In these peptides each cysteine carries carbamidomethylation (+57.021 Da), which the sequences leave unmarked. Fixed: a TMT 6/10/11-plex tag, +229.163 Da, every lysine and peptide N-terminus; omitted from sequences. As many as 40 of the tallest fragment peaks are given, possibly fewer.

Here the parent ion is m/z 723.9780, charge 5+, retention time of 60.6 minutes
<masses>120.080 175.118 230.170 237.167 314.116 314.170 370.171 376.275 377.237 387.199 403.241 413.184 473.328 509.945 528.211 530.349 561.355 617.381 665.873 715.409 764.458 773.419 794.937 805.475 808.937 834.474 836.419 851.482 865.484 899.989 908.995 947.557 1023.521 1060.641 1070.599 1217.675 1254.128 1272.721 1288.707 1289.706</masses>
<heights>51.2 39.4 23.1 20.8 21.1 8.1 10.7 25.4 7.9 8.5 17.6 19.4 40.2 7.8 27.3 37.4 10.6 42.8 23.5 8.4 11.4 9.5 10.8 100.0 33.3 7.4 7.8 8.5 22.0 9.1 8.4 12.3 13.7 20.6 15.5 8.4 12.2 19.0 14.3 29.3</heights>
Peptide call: RYRLPSNVDQSALSCSLSADGMLTFSGPK 90%
Elemental formula: C150[13C]8H257N41[15N]2O49S2; Calculated monoisotopic mass: 3614.8591 Da; Mass error: -1.5 ppm; Share of listed intensity explained: 43%; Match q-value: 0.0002; Measured neutral mass: 3614.854 Da; Order not shown by the fragments: R1-D9, Q10-S11, L13-S14, C15-G21, M22-F25
Assigned peaks: 376.275: y1 | 473.328: y2 | 237.167: y2²⁺ | 530.349: y3 | 617.381: y4 | 665.873: b9²⁺ | 773.419: b11²⁺ | 808.937: b12²⁺ | 908.995: b14²⁺ | 1254.128: b21²⁺ | 836.419: b21³⁺ | 899.989: b14-H2O²⁺ | 1023.521: b16-H2O²⁺ | 120.080: immonium F | 230.170: tag ion

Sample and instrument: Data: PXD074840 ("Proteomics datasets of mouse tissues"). Origin (species): Mus musculus. The proteins underwent trypsin digestion. MS instrument: Orbitrap Exploris 240 | fragmentation: HCD.